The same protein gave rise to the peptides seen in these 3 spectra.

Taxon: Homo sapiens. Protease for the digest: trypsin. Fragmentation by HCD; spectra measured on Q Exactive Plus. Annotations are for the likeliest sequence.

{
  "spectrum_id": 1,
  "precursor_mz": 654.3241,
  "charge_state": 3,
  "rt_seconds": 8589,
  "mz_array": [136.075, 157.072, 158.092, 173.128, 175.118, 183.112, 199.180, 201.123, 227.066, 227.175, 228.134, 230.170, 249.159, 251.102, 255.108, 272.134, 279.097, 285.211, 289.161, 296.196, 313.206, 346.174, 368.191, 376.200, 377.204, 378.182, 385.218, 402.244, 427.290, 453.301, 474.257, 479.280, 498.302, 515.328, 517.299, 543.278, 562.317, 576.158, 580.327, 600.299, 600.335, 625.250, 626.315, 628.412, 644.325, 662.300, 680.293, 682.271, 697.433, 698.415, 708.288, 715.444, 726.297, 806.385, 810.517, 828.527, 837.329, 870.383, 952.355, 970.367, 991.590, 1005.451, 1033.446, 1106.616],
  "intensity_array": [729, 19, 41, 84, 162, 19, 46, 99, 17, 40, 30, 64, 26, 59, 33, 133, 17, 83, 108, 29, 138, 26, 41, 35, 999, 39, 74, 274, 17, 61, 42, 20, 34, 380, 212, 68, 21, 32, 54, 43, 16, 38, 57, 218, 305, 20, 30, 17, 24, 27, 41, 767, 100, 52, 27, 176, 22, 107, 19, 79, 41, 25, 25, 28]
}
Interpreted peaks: {"immonium Y": 136.08, "y1-17": 158.09, "LS-28 internal": 173.13, "y1": 175.12, "LS-18 internal": 183.11, "LI-28 internal": 199.18, "LS internal": 201.12, "LI internal": 227.18, "LN internal": 228.13, "tag ion": 230.17, "DY-28 internal": 251.10, "y2-17": 272.13, "DY internal": 279.10, "y2": 289.16, "b1": 377.20, "y3-17": 385.22, "y3": 402.24, "LSLI internal": 427.29, "b2": 474.26, "y4-17": 498.30, "y4": 515.33, "b3": 625.25, "y5": 628.41, "b4-64": 662.30, "y6-18": 697.43, "y6-17": 698.42, "b4-18": 708.29, "y6": 715.44, "b4": 726.30, "y7-18": 810.52, "y7": 828.53, "b5-18": 837.33, "b6-18": 952.36, "b6": 970.37, "y8": 991.59, "y9": 1106.62}
Suggested sequence: [+229.1629]-M[+15.9949]PC[+47.9847]TEDYLSLILNR
ID confidence: 0.90

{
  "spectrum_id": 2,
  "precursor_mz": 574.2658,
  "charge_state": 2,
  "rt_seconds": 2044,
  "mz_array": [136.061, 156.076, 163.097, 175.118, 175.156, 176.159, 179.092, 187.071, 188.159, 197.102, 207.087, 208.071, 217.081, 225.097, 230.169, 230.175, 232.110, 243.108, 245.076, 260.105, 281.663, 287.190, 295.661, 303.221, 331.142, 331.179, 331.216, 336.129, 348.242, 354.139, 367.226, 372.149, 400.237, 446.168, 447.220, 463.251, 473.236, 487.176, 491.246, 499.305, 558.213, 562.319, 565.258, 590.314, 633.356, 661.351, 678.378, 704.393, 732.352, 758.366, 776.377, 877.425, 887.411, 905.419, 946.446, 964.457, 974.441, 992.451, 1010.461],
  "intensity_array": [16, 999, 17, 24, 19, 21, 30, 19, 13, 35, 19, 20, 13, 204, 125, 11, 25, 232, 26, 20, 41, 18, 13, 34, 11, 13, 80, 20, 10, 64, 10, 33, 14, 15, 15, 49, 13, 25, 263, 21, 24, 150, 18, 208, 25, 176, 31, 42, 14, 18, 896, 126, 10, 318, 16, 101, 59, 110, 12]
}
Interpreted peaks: {"y1": 156.08, "AD internal": 187.07, "ES internal": 217.08, "y2-18": 225.10, "tag ion": 230.17, "C[+57.0215]V-28 internal": 232.11, "y2": 243.11, "DE internal": 245.08, "C[+57.0215]V internal": 260.11, "a1": 303.22, "C[+57.0215]VA internal": 331.14, "b1": 331.22, "y3-18": 354.14, "y3": 372.15, "C[+57.0215]VAD internal": 446.17, "a2": 463.25, "b2-18": 473.24, "y4": 487.18, "b2": 491.25, "y5": 558.21, "a3": 562.32, "prec-18(2+)": 565.26, "b3": 590.31, "a4": 633.36, "b4": 661.35, "b5-18": 758.37, "b5": 776.38, "a6": 877.43, "b6-18": 887.41, "b6": 905.42, "a7": 964.46, "b7-18": 974.44, "b7": 992.45}
Suggested sequence: [+229.1629]-TC[+57.0215]VADESH
ID confidence: 0.99

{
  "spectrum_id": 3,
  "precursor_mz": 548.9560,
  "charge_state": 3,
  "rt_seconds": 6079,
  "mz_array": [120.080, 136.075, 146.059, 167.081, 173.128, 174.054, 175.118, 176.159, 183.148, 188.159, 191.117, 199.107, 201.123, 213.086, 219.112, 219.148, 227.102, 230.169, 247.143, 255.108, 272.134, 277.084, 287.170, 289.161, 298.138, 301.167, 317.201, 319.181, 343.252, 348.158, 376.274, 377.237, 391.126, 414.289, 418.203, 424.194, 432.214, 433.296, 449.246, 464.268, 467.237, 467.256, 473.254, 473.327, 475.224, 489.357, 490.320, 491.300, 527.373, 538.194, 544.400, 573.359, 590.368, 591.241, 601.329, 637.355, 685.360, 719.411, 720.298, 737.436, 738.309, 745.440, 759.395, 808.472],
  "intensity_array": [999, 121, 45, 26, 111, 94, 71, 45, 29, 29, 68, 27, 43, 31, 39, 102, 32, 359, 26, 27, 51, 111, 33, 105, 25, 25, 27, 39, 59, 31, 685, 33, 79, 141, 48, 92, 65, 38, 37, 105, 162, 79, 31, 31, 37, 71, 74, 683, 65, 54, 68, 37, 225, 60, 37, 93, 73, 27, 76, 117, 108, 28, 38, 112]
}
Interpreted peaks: {"immonium F": 120.08, "a2": 173.13, "AF-28 internal": 191.12, "b2": 201.12, "AF internal": 219.11, "FV-28 internal": 219.15, "tag ion": 230.17, "FV internal": 247.14, "M[+15.9949]E internal": 277.08, "b3": 348.16, "y1": 376.27, "M[+15.9949]EN internal": 391.13, "y2": 491.30, "M[+15.9949]ENF internal": 538.19, "y3": 590.37, "b5": 591.24, "b6-18": 720.30, "y4": 737.44, "b6": 738.31, "y5": 808.47}
Suggested sequence: TVM[+15.9949]ENFVAFVDK[+229.1629]
ID confidence: 0.99

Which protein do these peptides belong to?
Albumin (ALB, P02769, Bos taurus).

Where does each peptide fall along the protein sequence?
TCVADESH (76-83), MPCTEDYLSLILNR (469-482), TVMENFVAFVDK (569-580).

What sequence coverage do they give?
Covered residues: 34/607 (6%).